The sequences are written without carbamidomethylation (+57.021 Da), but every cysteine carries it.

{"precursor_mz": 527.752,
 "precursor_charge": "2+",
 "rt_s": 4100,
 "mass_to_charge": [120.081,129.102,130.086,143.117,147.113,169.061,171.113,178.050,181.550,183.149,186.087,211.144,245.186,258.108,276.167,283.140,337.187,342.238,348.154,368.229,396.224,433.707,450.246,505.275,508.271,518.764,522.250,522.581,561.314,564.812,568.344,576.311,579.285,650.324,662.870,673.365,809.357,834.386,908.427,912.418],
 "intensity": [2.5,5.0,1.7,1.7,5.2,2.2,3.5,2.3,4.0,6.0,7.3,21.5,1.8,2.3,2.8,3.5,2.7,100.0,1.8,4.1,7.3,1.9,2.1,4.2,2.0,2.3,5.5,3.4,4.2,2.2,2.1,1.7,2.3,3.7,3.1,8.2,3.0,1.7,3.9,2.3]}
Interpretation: AADFAEQFR
Assignment confidence: 0.85
PTMs: none; Monoisotopic mass: 1053.4880 Da; Matched intensity: 6%; Bond coverage: 5 of 8; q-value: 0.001; Precursor neutral mass: 1053.489 Da
Identified fragments: 650.324 y5; 120.081 immonium F; 258.108 b3; 579.285 y4; 912.418 y7; 450.246 y3

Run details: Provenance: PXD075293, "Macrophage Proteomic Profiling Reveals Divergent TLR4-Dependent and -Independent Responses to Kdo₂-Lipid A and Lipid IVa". The biological source of the sample is Mus musculus. Recorded for this sample: strain: immortalized bone-marrow-derived macrophages (iBMDM); material: cells; genotype: wild type; treatment: Pam3CSK4 priming then transfected Kdo2-lipid A (double stimulation); time: 6 h priming then 24 h transfection. Peptides were generated by digestion with trypsin. Spectra from LTQ Orbitrap Elite, fragmentation method HCD.